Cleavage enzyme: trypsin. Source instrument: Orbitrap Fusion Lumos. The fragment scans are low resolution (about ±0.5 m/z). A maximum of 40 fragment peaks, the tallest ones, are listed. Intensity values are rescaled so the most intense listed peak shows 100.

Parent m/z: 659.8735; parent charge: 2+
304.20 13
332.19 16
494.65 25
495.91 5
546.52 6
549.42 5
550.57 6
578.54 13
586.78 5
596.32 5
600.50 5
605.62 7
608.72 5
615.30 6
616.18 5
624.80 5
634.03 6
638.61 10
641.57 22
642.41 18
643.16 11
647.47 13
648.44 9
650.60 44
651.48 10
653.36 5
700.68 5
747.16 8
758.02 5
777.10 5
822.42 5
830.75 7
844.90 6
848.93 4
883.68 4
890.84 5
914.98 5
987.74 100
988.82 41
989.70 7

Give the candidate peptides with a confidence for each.
W(diox)LPDIIFALAK (0.90)

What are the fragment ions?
{"304.20": "a2", "332.19": "b2", "494.65": "y9^2", "549.42": "y5", "650.60": "prec-H2O^2", "890.84": "y8", "987.74": "y9", "988.82": "y9 iso1"}

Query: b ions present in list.
b2.